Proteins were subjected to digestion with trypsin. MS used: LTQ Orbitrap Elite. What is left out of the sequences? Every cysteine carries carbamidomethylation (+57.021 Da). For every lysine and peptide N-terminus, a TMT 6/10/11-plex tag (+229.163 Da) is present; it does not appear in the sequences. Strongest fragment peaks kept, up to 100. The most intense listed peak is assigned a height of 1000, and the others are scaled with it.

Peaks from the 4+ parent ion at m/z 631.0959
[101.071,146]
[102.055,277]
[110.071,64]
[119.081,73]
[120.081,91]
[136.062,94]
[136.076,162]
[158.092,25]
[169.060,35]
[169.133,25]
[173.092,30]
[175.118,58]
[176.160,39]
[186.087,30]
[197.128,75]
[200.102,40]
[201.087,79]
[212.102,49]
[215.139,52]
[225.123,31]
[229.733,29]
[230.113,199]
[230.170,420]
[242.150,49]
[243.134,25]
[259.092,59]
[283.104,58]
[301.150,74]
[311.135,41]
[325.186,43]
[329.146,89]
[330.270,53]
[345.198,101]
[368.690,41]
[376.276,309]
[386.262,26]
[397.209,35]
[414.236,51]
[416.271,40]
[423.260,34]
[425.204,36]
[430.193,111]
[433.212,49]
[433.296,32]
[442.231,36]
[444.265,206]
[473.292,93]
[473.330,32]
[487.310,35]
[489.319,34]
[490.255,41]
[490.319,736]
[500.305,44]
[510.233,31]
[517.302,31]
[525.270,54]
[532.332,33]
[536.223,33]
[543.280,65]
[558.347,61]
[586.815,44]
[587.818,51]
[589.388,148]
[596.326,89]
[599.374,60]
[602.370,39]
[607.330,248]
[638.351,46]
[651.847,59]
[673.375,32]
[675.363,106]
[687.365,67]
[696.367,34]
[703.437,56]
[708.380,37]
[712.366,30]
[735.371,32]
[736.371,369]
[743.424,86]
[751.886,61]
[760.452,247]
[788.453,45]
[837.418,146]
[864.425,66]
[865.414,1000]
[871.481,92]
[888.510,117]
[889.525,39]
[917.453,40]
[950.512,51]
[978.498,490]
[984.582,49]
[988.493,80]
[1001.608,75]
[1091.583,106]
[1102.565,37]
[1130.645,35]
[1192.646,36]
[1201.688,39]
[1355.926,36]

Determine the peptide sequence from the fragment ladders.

Precursor m/z 631.0959, charge 4+, neutral mass 2520.354 Da.

Beginning at water plus a proton (19.018), read the y ions from the C-terminus:
y1 376.276: +357.258 = K(+229.16)
y2 490.319: +114.043 = N
y3 589.388: +99.069 = V
y4 703.437: +114.049 = N
y5 760.452: +57.015 = G
y6 888.510: +128.058 = Q
y8 1130.645: +242.135 = tentatively E + L/I, order unknown
Spacing between the final y ion and MH+: 1390.72 = a gap of unknown composition

The b ions, taken from the N-terminus, build up from a proton (1.007):
b1 345.198: +344.191 = D with the terminal +229.16
b2 444.265: +99.067 = V
b3 607.330: +163.065 = Y
b4 736.371: +129.041 = E
b5 865.414: +129.043 = E
b6 978.498: +113.084 = L/I
b7 1091.583: +113.085 = L/I

Given the precursor mass, the b ion at 1091.583 and the y ion at 1130.645 break bonds that are 300.14 apart: tentatively H + Y, or N + W, order unknown

From these steps alone: DVYEELL<300.14><242.135>QGNVNK. L = Leu or Ile.

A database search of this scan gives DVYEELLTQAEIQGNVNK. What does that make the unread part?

300.14 = TQA (calculated 300.143)
242.135 = EI (calculated 242.127)
Calculated mass 2520.348 Da; observed 2520.354 Da.

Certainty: 99%
Assigned peaks:
101.071	immonium Q
102.055	immonium E
136.076	immonium Y
158.092	QG-CO internal
173.092	AE-CO internal
186.087	QG internal
197.128	LT-H2O internal
200.102	QA internal
201.087	AE internal
212.102	TQ-H2O internal
215.139	LT internal
225.123	EL-H2O internal
230.113	TQ internal
230.170	whole tag
242.150	IQ internal
243.134	EL internal
259.092	EE internal
301.150	TQA internal
311.135	QAE-H2O internal
329.146	QAE internal
345.198	b1
376.276	y1
414.236	LTQA internal
416.271	a2
430.193	TQAE internal
442.231	QAEI internal
444.265	b2
473.292	y2-NH3
490.319	y2
589.388	y3
607.330	b3
703.437	y4
708.380	a4
736.371	b4
743.424	y5-NH3
760.452	y5
837.418	a5
865.414	b5
871.481	y6-NH3
888.510	y6
978.498	b6
1091.583	b7
1130.645	y8